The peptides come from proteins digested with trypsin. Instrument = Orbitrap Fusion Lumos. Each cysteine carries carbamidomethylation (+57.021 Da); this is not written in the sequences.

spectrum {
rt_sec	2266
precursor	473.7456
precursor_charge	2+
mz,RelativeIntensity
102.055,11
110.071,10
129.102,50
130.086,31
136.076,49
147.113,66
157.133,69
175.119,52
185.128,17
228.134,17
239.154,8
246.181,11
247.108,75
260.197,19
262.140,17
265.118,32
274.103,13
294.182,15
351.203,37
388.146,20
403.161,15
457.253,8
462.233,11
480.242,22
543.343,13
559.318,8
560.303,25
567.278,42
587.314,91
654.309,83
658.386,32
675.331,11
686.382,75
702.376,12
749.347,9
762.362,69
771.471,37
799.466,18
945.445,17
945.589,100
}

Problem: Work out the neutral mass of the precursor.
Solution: That works out to 945.477 Da: (m/z − 1.00728) × 2.

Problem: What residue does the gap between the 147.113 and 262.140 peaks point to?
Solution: A difference of 115.027 is observed; it matches aspartate (D), residue mass 115.027.

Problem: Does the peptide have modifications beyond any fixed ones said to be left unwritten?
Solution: No, nothing to report.

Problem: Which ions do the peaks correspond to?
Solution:
y1-H2O	129.102
y1-NH3	130.086
y1	147.113
a2	157.133
b2	185.128
y2	262.140
SDA internal	274.103
SDAN internal	388.146
y5	560.303
y6	675.331
y7	762.362

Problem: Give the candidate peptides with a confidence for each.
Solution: ALSDANIDK
Match confidence: 98%
Another precursor seems to contribute: EYSSEGFK (2+, m/z 473.71): y2 294.182, y3 351.203, y4 480.242, y5 567.278, y6 654.309